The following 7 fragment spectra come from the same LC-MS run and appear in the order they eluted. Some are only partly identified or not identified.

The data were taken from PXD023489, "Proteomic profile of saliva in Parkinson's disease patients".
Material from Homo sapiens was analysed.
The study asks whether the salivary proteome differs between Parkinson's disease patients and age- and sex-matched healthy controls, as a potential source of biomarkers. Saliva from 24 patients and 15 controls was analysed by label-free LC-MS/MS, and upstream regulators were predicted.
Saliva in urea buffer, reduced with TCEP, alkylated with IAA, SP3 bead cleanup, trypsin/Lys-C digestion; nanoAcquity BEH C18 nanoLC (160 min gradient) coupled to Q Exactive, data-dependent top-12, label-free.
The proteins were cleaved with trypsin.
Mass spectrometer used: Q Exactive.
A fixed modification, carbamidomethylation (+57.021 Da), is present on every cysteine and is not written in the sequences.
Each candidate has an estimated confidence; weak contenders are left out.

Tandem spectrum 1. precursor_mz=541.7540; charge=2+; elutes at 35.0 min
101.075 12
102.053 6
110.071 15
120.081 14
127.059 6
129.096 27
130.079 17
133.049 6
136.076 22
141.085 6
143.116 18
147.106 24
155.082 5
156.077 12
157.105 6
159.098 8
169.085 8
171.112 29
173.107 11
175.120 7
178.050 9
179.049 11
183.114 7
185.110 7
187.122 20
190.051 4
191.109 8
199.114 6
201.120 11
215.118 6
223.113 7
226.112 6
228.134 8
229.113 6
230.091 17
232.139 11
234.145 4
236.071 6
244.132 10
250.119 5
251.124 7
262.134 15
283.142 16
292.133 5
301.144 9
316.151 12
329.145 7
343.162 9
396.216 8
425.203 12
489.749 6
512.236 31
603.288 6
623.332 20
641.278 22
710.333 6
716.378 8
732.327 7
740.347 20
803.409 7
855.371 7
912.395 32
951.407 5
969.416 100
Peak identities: 136.076 -> Imm-Y, 143.116 -> a2, 171.112 -> b2, 228.134 -> b3, 244.132 -> y2-H2O, 316.151 -> VES internal, 329.145 -> GGDV internal, 343.162 -> b4, 425.203 -> y3, 512.236 -> y4, 641.278 -> y5, 740.347 -> y6, 855.371 -> y7, 912.395 -> y8, 951.407 -> y9-H2O, 969.416 -> y9
Match: LGGDVESYDK (0.99)
Elemental formula: C46H71N11O19
Theoretical neutral mass: 1081.4928 Da
Matched intensity: 43%
From protein: Mucin-5B (MUC5B, Q9HC84)
Protein positions: 1523-1532
Species: Homo sapiens
Peptide ends: one end was not made by the enzyme

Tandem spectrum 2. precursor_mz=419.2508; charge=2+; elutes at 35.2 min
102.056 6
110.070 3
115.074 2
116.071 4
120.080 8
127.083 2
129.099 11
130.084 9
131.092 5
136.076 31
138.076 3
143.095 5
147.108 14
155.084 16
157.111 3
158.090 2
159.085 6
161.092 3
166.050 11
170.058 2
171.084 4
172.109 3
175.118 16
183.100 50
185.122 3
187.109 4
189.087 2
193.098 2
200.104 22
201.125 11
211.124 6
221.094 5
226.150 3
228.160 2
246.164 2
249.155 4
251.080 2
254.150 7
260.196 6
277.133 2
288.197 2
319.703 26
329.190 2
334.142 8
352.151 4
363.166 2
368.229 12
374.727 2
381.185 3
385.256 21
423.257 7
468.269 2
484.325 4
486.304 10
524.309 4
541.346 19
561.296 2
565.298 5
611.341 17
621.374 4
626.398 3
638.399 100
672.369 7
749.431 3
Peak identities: 172.109 -> a2, 175.118 -> y1, 200.104 -> b2, 254.150 -> PGV internal, 319.703 -> y6^2+, 368.229 -> y3-NH3, 385.256 -> y3, 484.325 -> y4, 541.346 -> y5, 621.374 -> y6-NH3, 638.399 -> y6, 749.431 -> y7-NH3
Match: AQPGVPLR (0.99)
Elemental formula: C37H64N12O10
Theoretical neutral mass: 836.4868 Da
Matched intensity: 41%
From protein: Mucin-5B (MUC5B, Q9HC84)
Species: Homo sapiens
Peptide ends: one end was not made by the enzyme

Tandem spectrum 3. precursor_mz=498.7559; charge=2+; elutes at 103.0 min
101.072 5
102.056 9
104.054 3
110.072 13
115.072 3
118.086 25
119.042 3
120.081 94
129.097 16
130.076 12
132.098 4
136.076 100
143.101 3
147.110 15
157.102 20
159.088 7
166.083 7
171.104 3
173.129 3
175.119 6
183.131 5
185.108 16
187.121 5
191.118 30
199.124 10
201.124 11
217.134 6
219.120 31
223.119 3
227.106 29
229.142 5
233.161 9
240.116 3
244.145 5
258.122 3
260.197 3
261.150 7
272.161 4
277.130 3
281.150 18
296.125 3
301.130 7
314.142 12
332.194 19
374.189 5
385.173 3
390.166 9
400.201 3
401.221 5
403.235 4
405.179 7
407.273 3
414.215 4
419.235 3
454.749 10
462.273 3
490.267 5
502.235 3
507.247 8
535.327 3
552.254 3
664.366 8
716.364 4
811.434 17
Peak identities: 102.056 -> Imm-E, 118.086 -> y1, 120.081 -> Imm-F, 136.076 -> Imm-Y, 191.118 -> a2, 272.161 -> LAS internal, 281.150 -> y2, 332.194 -> b3, 385.173 -> ASPE internal, 390.166 -> PEY internal, 403.235 -> b4, 462.273 -> a5, 490.267 -> b5, 507.247 -> y4, 716.364 -> b7
Match: AFLASPEYV (0.60); other (0.40)

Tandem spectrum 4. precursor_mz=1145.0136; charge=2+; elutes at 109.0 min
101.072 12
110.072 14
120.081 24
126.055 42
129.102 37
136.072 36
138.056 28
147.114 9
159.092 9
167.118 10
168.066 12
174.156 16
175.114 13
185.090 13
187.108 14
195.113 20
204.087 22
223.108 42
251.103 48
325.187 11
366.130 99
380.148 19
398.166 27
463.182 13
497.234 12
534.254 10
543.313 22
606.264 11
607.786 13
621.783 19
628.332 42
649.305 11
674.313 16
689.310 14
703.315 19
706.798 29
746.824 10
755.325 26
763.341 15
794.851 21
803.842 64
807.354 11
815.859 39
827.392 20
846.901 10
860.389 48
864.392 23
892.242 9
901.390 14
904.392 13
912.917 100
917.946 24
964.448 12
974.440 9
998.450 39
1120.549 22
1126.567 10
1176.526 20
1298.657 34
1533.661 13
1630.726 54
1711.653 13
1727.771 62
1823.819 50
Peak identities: 110.072 -> Imm-H, 120.081 -> Imm-F, 223.108 -> a2, 251.103 -> b2, 366.130 -> b3, 649.305 -> PPPPME internal, 807.354 -> y14-NH3^2+, 815.859 -> y14^2+, 827.392 -> y7, 864.392 -> y15^2+, 904.392 -> y16-NH3^2+, 912.917 -> y16^2+, 964.448 -> y8, 1176.526 -> y10, 1533.661 -> y13, 1630.726 -> y14, 1727.771 -> y15
Match: SYDVPPPPMEPDHPFYSNIS (0.90)
Elemental formula: C105H145N23O33S
Theoretical neutral mass: 2288.0096 Da
Matched intensity: 38%
Peptide ends: one end was not made by the enzyme

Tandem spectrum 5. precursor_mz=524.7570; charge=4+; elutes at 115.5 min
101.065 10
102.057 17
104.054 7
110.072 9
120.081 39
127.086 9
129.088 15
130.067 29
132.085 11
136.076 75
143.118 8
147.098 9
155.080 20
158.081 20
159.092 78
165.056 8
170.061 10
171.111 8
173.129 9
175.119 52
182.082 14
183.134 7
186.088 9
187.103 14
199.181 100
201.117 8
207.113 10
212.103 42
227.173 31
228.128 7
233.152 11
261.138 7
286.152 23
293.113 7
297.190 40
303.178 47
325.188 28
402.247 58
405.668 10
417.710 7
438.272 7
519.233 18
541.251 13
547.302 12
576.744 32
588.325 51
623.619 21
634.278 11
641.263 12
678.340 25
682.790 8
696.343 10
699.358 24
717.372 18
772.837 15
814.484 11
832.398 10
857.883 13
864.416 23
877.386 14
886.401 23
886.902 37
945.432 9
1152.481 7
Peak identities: 127.086 -> PG-CO internal, 136.076 -> Imm-Y, 143.118 -> GI-CO internal, 155.080 -> PG internal, 159.092 -> Imm-W, 171.111 -> GI internal, 175.119 -> y1, 199.181 -> a2, 212.103 -> PGG internal, 227.173 -> b2, 286.152 -> y2-NH3, 303.178 -> y2, 325.188 -> IPGG internal, 402.247 -> y3, 438.272 -> b5, 541.251 -> y8^2+, 588.325 -> y4, 634.278 -> y10^2+, 682.790 -> y11-H2O^2+, 699.358 -> y5-H2O, 717.372 -> y5, 886.902 -> y15^2+
Match: IIPGGIYDADLNDEWVQR with a sodium ion in place of a proton (+21.982 Da); the site is not settled (0.90)
From protein: Cystatin-S (CST4, P01036)
Protein positions: 29-46
Species: Homo sapiens

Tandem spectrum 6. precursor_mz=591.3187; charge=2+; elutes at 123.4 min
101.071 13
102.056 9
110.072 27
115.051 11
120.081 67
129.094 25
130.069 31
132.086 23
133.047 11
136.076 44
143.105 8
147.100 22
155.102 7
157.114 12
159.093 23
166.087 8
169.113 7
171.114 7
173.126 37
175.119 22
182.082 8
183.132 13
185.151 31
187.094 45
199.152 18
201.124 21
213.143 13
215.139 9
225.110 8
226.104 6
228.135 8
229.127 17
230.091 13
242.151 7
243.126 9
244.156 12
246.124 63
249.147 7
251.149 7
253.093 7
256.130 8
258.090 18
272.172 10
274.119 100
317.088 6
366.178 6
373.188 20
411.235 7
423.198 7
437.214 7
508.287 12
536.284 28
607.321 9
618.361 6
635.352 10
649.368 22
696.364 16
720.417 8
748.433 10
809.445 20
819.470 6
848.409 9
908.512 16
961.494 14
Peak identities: 110.072 -> Imm-H, 159.093 -> Imm-W, 246.124 -> a2, 274.119 -> b2, 366.178 -> DHL internal, 373.188 -> b3, 411.235 -> y4, 423.198 -> AVDH internal, 437.214 -> DHLA internal, 607.321 -> y6-H2O, 696.364 -> y7, 809.445 -> y8, 908.512 -> y9
Match: SWVLAVDHLAA (0.65); other (0.35)

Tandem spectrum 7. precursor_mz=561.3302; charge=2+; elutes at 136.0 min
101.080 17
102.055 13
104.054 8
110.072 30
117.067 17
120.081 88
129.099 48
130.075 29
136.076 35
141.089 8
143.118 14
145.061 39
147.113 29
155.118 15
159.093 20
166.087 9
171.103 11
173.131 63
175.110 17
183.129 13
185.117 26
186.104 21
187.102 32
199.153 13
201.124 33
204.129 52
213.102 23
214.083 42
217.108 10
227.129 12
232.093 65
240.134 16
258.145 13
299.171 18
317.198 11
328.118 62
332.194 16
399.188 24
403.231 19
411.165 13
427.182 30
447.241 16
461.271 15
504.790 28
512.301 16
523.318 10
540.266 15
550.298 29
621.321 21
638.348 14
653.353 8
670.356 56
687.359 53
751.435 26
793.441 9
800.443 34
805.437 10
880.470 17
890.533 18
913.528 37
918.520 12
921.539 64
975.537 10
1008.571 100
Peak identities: 147.113 -> y1, 173.131 -> a2, 201.124 -> b2, 240.134 -> b3-H2O, 258.145 -> b3, 461.271 -> y9^2+, 504.790 -> y10^2+, 621.321 -> b6, 638.348 -> y6, 751.435 -> y7, 805.437 -> b8, 890.533 -> a9, 918.520 -> b9, 921.539 -> y9, 1008.571 -> y10
Match: LSGLLDLALGK + a sodium ion in place of a proton (+21.982 Da) (site open) (0.90)
From protein: Alpha-amylase 1A (AMY1A, P0DUB6)
Protein positions: 177-187
Species: Homo sapiens